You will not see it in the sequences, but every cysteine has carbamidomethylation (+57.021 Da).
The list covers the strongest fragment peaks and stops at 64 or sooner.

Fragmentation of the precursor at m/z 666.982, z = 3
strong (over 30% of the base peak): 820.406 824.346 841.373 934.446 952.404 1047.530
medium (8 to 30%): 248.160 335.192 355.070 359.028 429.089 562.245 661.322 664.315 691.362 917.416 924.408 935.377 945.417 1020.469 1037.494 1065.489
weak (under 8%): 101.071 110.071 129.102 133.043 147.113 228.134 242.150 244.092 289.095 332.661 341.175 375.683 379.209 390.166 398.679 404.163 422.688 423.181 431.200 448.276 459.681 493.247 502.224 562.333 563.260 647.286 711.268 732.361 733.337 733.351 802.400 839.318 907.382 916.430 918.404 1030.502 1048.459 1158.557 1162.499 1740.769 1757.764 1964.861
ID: IQHNGNCQLNEENLSTK
Chance of being right: 99%
Alternative assignments: none
Modifications: only the fixed ones; Formula: C80H131N27O31S; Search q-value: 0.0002; Protein: Splicing regulatory glutamine/lysine-rich protein 1 (SREK1, Q8WXA9); Precursor neutral mass: 1997.924 Da
Annotated peaks:
101.071  Imm-Q
110.071  Imm-H
129.102  y1-H2O
133.043  Imm-C(cam)
147.113  y1
228.134  LN internal
242.150  b2
244.092  NE internal
248.160  y2
289.095  CQ internal
332.661  b6++
335.192  y3
379.209  b3
404.163  b7-NH3++
448.276  y4
493.247  b4
647.286  b6-NH3
664.315  b6
691.362  y6
802.400  y7-H2O
820.406  y7
824.346  b7
916.430  y8-H2O
917.416  y8-NH3
918.404  b16-NH3++
924.408  a8
934.446  y8
935.377  b8-NH3
952.404  b8
1030.502  y9-NH3
1037.494  a9
1047.530  y9
1048.459  b9-NH3
1065.489  b9
1158.557  y10-NH3
1162.499  b10-NH3
1740.769  y15-NH3

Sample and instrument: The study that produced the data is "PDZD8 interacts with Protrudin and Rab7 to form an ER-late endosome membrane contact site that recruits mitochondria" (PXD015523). Organism: Homo sapiens. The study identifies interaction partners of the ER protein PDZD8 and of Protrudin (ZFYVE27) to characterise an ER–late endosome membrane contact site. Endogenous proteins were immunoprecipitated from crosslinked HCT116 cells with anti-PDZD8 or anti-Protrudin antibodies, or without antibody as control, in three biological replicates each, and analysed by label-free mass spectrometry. Digestion was done with trypsin. Instrument = Q Exactive Plus. Fragment peaks have been charge-reduced to 1+ wherever their charge could be determined.